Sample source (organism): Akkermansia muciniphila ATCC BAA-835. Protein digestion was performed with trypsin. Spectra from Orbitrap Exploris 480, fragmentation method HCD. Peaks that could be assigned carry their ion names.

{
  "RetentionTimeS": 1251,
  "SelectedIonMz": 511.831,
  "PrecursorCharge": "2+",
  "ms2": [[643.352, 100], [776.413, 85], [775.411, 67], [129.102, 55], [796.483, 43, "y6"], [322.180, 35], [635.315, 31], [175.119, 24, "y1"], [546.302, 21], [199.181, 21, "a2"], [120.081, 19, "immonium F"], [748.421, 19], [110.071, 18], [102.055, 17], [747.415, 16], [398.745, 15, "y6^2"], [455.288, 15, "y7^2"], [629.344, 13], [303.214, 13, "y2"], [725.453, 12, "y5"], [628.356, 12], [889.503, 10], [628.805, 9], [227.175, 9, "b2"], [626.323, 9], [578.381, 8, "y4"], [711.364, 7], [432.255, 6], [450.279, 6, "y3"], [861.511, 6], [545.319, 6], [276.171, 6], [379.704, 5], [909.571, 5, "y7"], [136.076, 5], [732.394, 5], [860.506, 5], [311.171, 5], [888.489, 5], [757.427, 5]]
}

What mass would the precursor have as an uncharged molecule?
Mass (neutral) 1021.647 Da, computed as (m/z − 1.00728) × 2.

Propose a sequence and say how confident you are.
IIAFKFKR - 0.99
Likely co-fragmented peptide: ARLFGTEIPNEKR (3+, m/z 510.95): 432.26 is y3 | 545.32 is b5 | 546.30 is y4 | 643.35 is y5 | 775.41 is b7 | 888.49 is b8